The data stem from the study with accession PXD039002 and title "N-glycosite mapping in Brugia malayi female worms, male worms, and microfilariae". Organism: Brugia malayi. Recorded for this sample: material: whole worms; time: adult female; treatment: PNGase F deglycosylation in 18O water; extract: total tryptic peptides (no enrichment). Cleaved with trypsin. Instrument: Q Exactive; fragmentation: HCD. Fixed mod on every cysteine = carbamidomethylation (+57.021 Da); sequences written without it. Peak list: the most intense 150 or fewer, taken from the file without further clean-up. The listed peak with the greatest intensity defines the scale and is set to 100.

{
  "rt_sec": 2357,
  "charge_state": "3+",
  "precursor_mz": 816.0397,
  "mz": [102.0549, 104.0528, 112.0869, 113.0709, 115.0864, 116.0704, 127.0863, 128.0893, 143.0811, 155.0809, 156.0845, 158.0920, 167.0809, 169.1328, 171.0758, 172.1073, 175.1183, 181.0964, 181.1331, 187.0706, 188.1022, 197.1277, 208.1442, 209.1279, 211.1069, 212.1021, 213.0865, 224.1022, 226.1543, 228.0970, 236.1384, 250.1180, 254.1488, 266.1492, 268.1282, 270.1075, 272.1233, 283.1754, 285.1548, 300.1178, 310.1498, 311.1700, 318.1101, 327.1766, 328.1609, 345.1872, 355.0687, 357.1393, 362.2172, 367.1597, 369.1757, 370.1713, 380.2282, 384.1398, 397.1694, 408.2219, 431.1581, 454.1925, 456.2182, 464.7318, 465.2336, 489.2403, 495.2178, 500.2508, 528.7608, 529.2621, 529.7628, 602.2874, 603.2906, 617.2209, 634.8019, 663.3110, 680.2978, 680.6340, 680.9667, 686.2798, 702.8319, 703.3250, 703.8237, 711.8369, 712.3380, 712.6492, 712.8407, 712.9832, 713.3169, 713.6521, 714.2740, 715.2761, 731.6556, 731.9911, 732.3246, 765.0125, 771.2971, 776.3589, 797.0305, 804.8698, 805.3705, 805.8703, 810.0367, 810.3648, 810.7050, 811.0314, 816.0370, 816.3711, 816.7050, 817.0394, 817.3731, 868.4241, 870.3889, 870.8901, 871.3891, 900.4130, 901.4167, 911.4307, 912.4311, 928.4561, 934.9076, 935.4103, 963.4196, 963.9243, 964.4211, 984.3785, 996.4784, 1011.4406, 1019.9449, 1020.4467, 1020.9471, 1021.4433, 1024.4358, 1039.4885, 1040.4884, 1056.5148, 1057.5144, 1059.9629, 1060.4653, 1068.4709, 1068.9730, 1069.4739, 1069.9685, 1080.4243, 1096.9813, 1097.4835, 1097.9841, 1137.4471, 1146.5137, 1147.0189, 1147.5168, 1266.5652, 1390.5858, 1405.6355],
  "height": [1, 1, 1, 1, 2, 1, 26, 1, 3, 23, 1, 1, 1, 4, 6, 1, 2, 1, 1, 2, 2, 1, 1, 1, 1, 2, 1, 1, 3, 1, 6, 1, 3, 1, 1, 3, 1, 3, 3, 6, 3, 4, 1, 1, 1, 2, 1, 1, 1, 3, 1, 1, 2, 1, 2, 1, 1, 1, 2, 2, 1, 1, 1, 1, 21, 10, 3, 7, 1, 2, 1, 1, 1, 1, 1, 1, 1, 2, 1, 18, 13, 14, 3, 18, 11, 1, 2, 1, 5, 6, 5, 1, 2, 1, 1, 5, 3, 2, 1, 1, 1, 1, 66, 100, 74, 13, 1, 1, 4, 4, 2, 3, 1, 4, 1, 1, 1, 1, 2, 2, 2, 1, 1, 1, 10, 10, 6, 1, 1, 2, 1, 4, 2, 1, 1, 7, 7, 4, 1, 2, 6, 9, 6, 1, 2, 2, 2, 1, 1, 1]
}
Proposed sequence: GPVGPP[Oxidation]GEMGEPGPDGAP[Oxidation]GRP[Oxidation]GSP[Oxidation]GR
Confidence: medium, 75%
Runners-up: -
Precursor neutral mass: 2445.097 Da
Explained peaks:
mz,ion
816.3711,precursor+++ isotope
816.7050,precursor+++ 2nd isotope
816.0370,precursor+++
127.0863,a2
155.0809,b2
528.7608,y11++
711.8369,y15++
712.3380,y15++ isotope
817.0394,precursor+++ 3rd isotope
1020.4467,y21++ isotope
529.2621,y11++ isotope
1019.9449,y21++
1097.4835,y23++ isotope
1068.9730,y22++ isotope
602.2874,y6
1068.4709,y22++
1096.9813,y23++
171.0758,P[Oxidation]G internal
1020.9471,y21++ 2nd isotope
300.1178,P[Oxidation]GE internal
731.9911,y23+++ isotope
1097.9841,y23++ 2nd isotope
236.1384,b3-H2O
804.8698,y17++
731.6556,y23+++
732.3246,y23+++ 2nd isotope
870.8901,y18++ isotope
1056.5148,y11
169.1328,PV-CO internal
311.1700,b4
1069.4739,y22++ 2nd isotope
911.4307,y9-NH3
870.3889,y18++
805.3705,y17++ isotope
712.8407,y15++ 2nd isotope
367.1597,PGPD internal
270.1075,GPD internal
226.1543,a3
143.0811,P[Oxidation]G-CO internal
254.1488,b3
283.1754,a4
529.7628,y11++ 2nd isotope
1147.0189,y24++ isotope
963.4196,y20++
703.3250,y15-NH3++
175.1183,y1
1147.5168,y24++ 2nd isotope
397.1694,PP[Oxidation]GE internal
871.3891,y18++ 2nd isotope
464.7318,y9++
963.9243,y20++ isotope
187.0706,GE internal
1057.5144,y11 isotope
456.2182,y9-NH3++
1039.4885,y11-NH3
617.2209,P[Oxidation]GEMGE internal
345.1872,y3
964.4211,y20++ 2nd isotope
1146.5137,y24++
805.8703,y17++ 2nd isotope
380.2282,a5
408.2219,b5
603.2906,y6 isotope
1024.4358,b11
912.4311,y9-NH3 isotope
213.0865,PD internal
328.1609,y3-NH3
211.1069,PP[Oxidation] internal
128.0893,a2 isotope
112.0869,imm(R-NH3)
454.1925,PDGAP[Oxidation] internal
810.7050,precursor-H2O+++ 2nd isotope
327.1766,y3-H2O
268.1282,GPP[Oxidation] internal
1059.9629,y22-NH3++
156.0845,b2 isotope
431.1581,P[Oxidation]GEM internal
465.2336,y9++ isotope
810.0367,precursor-H2O+++
1021.4433,y21++ 3rd isotope
810.3648,precursor-H2O+++ isotope
1069.9685,y22++ 3rd isotope
934.9076,y19++
1390.5858,b15
495.2178,PGPDGA internal
1405.6355,y15-NH3
318.1101,GEM internal
634.8019,y13++
663.3110,y14++
797.0305,y25+++
1060.4653,y22-NH3++ isotope
1040.4884,y11-NH3 isotope
357.1393,DGAP[Oxidation] internal
158.0920,y1-NH3
928.4561,y9
776.3589,y16++
935.4103,y19++ isotope
489.2403,y5
197.1277,PV internal
104.0528,imm(M)
102.0549,imm(E)
703.8237,y15-NH3++ isotope
500.2508,y10++
702.8319,y15-H2O++